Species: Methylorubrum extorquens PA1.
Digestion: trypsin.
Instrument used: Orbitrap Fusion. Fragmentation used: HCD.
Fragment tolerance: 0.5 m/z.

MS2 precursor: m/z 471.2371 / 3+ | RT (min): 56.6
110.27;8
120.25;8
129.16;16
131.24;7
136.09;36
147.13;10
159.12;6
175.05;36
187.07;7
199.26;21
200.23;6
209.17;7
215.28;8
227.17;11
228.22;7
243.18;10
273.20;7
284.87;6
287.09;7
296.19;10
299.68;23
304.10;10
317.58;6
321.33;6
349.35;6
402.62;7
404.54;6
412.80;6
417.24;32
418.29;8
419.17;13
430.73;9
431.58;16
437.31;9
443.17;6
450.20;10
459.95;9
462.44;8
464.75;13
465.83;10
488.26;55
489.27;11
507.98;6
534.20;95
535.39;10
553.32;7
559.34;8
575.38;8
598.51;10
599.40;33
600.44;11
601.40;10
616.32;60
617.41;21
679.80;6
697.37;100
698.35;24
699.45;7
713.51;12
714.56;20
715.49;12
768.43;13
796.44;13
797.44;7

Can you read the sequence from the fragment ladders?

The precursor has m/z 471.2371 and charge 3+, which gives a neutral mass of 1410.689 Da.

y ions, from the C-terminus, starting at water plus a proton (19.018):
y1 175.05: +156.03 = R
y2 304.10: +129.05 = E
y3 417.24: +113.14 = L/I
y4 488.26: +71.02 = A
y5 616.32: +128.06 = K/Q
From the last y ion to the whole peptide (MH+): 795.38 = an unresolved gap

Start at 1.007 (a proton) and follow the b series from the N-terminus:
b? 419.17: +418.16 = an unresolved gap
b? 534.20: +115.03 = D
b? 697.37: +163.17 = Y
b? 796.44: +99.07 = V

From these steps alone: (418.16 Da)DYV(K/Q)ALER. I and L are not distinguished.

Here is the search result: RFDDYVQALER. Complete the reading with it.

RFD accounts for the 418.16 gap (calc. 418.196).
Calculated mass 1410.689 Da; observed 1410.689 Da.

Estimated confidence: 99%
Labelled peaks: {"175.05": "y1 +R", "304.10": "y2 +E", "417.24": "y3 +L", "209.17": "y3²⁺", "488.26": "y4 +A", "616.32": "y5 +Q", "419.17": "b3 +RFD", "534.20": "b4 +D", "697.37": "b5 +Y", "796.44": "b6 +V", "299.68": "y5-H2O²⁺", "430.73": "y7-H2O²⁺", "129.16": "a1", "136.09": "Imm-Y", "418.29": "y3 M+1", "489.27": "y4 M+1", "535.39": "b4 M+1", "617.41": "y5 M+1", "698.35": "b5 M+1", "797.44": "b6 M+1"}